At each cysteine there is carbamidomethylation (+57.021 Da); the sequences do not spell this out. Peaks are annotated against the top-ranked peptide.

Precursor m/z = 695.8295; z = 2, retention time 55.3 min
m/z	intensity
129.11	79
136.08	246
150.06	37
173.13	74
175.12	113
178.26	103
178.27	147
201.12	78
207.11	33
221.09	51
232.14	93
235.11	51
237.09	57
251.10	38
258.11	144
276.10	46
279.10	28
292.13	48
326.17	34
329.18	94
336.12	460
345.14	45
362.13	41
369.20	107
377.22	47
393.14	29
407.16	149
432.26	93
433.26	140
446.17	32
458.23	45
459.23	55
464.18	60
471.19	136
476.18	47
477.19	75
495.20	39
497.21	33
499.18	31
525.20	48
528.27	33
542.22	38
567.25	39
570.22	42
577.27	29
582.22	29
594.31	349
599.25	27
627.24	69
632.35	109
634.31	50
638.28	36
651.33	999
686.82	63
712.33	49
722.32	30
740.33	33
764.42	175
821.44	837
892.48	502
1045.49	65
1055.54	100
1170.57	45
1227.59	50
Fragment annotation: 175.12 [y1 +R], 232.14 [y2 +G], 369.20 [y3 +H], 594.31 [y6 +PGA], 651.33 [y7 +G], 326.17 [y7++], 764.42 [y8 +I], 821.44 [y9 +G], 892.48 [y10 +A], 1055.54 [y11 +Y], 528.27 [y11++], 1170.57 [y12 +D], 1227.59 [y13 +G], 221.09 [b2 +YG], 336.12 [b3 +D], 499.18 [b4 +Y], 570.22 [b5 +A], 627.24 [b6 +G], 740.33 [b7 +I], 634.31 [y7-NH3], 722.32 [b7-H2O], 471.19 [a4], 542.22 [a5], 599.25 [a6], 712.33 [a7], 686.82 [parent-H2O++], 207.11 [YA-CO internal], 235.11 [YA internal], 251.10 [DY-CO internal], 279.10 [DY internal], 292.13 [YAG internal], 407.16 [GDYA internal], 136.08 [imm Y]
Interpretation: YGDYAGIGPGAHGR
Confidence: 0.99
Modified residues: none; Share of listed intensity explained: 72%; Bonds covered: 11 of 13; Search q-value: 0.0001; Species: Rhizobium etli; Precursor neutral mass: 1389.644 Da; Residues whose order the peaks leave open: P9-A11

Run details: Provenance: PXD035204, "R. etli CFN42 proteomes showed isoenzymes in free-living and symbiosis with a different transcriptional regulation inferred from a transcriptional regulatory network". The sample material stems from Rhizobium etli CFN 42. Sample details: strain: CFN42; material: free-living cells; setting: free-living culture; time: 6 h growth; medium: minimal medium with ammonium chloride and succinate. The protease here was trypsin. Fragmentation was carried out by HCD, with LTQ as the instrument.